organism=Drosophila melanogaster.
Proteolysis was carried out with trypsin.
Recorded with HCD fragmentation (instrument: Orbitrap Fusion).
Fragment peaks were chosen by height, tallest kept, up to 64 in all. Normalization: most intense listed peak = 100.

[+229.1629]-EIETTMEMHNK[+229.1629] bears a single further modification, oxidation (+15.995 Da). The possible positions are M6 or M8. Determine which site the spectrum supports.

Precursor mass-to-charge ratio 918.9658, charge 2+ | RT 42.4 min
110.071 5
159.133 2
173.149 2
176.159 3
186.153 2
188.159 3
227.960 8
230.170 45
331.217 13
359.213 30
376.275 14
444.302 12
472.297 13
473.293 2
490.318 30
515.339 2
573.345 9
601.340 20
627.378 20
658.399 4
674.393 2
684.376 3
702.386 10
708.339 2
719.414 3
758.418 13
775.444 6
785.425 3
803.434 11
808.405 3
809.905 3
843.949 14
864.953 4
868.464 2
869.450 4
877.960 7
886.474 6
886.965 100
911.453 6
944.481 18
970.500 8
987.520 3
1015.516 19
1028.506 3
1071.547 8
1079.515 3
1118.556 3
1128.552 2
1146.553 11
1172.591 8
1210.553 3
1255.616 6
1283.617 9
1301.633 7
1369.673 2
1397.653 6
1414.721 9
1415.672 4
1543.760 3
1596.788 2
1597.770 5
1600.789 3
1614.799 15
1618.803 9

[+229.1629]-EIETTM[+15.9949]EMHNK[+229.1629], with M6 as the site. Judged by y4 at 758.418 and b7 at 1079.515, the fit is to M6 and not to M8.

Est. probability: 0.99
Peaks accounted for: immonium H (110.071), whole tag (230.170), a1 (331.217), b1 (359.213), y1 (376.275), a2 (444.302), b2 (472.297), y2-NH3 (473.293), y2 (490.318), a3 (573.345), b3 (601.340), y3 (627.378), a4 (674.393), b4-H2O (684.376), b4 (702.386), y4 (758.418), a5 (775.444), b5-H2O (785.425), b5 (803.434), y5-H2O (869.450), b6-CH4SO (886.474), p-CH4SO++ (886.965), y6-CH4SO (970.500), b7-CH4SO (1015.516), y7-CH4SO (1071.547), b7 (1079.515), b8-CH4SO (1146.553), y8-CH4SO (1172.591), b8 (1210.553), b9-CH4SO (1283.617), y9-CH4SO (1301.633), b10-CH4SO (1397.653), y10-CH4SO (1414.721)